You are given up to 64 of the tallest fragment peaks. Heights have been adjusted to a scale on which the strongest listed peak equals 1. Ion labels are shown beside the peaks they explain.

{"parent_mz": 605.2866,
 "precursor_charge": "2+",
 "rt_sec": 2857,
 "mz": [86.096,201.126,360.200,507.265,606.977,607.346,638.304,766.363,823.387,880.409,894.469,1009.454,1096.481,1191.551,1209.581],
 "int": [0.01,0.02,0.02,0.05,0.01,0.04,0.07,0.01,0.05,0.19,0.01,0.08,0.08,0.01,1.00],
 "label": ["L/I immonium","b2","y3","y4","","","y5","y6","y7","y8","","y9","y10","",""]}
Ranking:
* LSEGGQMFANR - 0.99
Molecular formula: C50H80N16O17S; Monoisotopic mass: 1208.5608 Da; Precursor mass error: -1.8 ppm; Matched intensity: 35%; Backbone bonds with an ion: 8 of 10; From protein: Ribosomal RNA large subunit methyltransferase K/L (rlmL, Q3KFC5); Species: Pseudomonas fluorescens

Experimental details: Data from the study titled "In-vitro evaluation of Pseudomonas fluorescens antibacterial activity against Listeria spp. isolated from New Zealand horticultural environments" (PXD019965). Sampled organism(s): Pseudomonas fluorescens. Recorded for this sample: material: cells; medium: BHI broth; time: 24 h growth; extract: whole-cell lysate, tryptic digest. Proteins were subjected to digestion with trypsin. The mass spectrometer was TripleTOF 6600.